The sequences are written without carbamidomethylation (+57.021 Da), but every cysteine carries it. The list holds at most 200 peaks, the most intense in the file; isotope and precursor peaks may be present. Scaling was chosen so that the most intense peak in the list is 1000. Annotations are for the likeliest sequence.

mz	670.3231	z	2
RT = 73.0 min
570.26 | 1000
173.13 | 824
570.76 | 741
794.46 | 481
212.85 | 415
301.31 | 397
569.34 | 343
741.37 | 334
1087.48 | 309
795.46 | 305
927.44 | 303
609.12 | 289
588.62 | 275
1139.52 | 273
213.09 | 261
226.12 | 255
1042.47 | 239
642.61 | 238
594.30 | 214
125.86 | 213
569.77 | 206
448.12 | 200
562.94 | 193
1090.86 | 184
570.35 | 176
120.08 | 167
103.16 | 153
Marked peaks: 120.08 = Imm-F; 173.13 = a2; 213.09 = internal-PD; 570.26 = y10(2+); 570.76 = y10(2+) isotope; 594.30 = y5; 741.37 = y6; 927.44 = y8; 1042.47 = y9; 1139.52 = y10
Putative peptide: SIPDN[Deamidated]AFQSFGR [85%]
Molecular formula: C59H86N16O20
Mass error: +8.4 ppm
Taxon: Homo sapiens
Observed mass: 1338.632 Da
Order taken from the database: S1-I2, N5-A6, Q8-R12

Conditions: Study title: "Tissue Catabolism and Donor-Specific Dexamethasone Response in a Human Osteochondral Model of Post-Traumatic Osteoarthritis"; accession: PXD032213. Origin (species): Homo sapiens. The sample: material: articular cartilage; clinical group: normal (Collins grade 0-1); treatment: no treatment; time: 21 days culture; medium: low-glucose phenol red-free DMEM. Proteolysis: trypsin. Tandem mass spectra were obtained on Q Exactive HF-X by means of HCD fragmentation.